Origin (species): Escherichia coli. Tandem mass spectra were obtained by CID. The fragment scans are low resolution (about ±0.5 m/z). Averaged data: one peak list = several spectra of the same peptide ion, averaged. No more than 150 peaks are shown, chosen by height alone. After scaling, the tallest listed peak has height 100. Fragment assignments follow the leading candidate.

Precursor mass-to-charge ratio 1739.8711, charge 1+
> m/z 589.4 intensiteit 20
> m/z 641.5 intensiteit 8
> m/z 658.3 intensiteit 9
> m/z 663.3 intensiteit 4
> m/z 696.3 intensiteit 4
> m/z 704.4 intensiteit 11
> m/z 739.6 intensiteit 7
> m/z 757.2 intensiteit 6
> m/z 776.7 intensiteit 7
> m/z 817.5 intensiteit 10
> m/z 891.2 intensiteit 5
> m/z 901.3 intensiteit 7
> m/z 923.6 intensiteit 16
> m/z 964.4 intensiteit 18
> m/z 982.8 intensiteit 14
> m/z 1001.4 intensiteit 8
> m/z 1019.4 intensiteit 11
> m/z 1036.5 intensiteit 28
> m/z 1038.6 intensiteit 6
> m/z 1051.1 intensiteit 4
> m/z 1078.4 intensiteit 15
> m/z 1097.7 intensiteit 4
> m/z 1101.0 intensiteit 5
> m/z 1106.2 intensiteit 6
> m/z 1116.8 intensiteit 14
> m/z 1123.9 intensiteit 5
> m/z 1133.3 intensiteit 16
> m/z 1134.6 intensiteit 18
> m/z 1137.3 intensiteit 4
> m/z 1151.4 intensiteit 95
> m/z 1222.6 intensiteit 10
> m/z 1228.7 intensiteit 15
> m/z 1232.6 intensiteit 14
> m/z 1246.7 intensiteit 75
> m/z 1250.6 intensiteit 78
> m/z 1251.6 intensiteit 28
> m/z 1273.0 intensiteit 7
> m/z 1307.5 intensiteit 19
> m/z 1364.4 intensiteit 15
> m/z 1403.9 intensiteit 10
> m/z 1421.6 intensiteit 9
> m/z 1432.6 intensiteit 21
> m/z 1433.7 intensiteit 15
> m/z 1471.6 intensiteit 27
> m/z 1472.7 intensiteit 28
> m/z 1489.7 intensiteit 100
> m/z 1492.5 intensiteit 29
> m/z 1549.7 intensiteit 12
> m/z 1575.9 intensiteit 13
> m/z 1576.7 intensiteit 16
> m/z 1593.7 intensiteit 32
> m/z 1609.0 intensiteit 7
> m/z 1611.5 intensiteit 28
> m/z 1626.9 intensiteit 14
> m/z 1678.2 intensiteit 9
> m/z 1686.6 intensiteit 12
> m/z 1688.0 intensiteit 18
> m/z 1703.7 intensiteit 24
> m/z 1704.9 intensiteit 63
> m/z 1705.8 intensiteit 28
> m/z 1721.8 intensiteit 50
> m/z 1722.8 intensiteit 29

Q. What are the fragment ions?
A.
589.4  y7
704.4  y8
817.5  y9
964.4  y10
1036.5  b10
1078.4  y11
1133.3  b11-H2O
1151.4  b11
1222.6  a12
1228.7  y13-H2O
1232.6  b12-H2O
1246.7  y13
1250.6  b12
1251.6  b12 iso1
1307.5  b13
1421.6  b15
1432.6  y15
1433.7  y15 iso1
1471.6  y16-H2O
1472.7  y16-NH3
1489.7  y16
1492.5  b16
1575.9  b17-H2O
1593.7  b17
1626.9  y17
1721.8  precursor-H2O

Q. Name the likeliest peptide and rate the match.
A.
1. LHGGEPANFLDVGGGATK, 0.99

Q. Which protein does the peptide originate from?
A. Succinate--CoA ligase [ADP-forming] subunit beta (sucC, P0A836), residues 278 to 295.

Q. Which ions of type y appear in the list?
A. y7, y8, y9, y10, y11, y13, y15, y16 and y17.

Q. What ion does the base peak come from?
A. mz=1489.7; ion=y16; description=the last 16 residues (GGEPANFLDVGGGATK), charge 1+